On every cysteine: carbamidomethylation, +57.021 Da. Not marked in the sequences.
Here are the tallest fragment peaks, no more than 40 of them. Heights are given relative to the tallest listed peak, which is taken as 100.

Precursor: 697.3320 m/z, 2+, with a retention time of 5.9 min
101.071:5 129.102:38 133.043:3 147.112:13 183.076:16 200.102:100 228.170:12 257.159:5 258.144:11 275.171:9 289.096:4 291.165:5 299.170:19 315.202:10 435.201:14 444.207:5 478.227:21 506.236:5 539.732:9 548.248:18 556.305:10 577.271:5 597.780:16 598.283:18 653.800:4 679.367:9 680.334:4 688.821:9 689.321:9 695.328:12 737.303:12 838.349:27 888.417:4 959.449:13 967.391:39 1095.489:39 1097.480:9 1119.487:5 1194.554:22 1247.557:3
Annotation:
  101.07 imm Q
  129.10 y1-H2O
  133.04 imm C(cam)
  147.11 y1
  183.08 b2-NH3
  200.10 b2
  228.17 internal-VK
  257.16 y2-H2O
  258.14 y2-NH3
  275.17 y2
  289.10 internal-CQ
  299.17 b3
  435.20 y3
  506.24 y4
  539.73 y9-NH3(2+)
  548.25 y9(2+)
  556.31 b5
  577.27 y5
  597.78 y10(2+)
  598.28 y10(2+) M+1
  688.82 precursor-NH3(2+)
  689.32 precursor-NH3(2+) M+1
  737.30 y6
  838.35 y7
  888.42 b8
  959.45 b9
  967.39 y8
  1095.49 y9
  1119.49 b10
  1194.55 y10
  1247.56 b11
Peptide: AQVKETCAACQK, 0.99
Modifications: only the fixed ones
Chemical formula: C55H96N18O20S2
Explained intensity: 87%
Protein: LIM domain-containing protein 2 (LIMD2, Q9BT23)
Position in protein: 34-45
Protein's organism: Homo sapiens
Observed mass: 1392.649 Da
Order not shown by the fragments: A1-Q2

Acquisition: Source species: Homo sapiens. The digestion used trypsin. For these spectra the fragmentation method was HCD.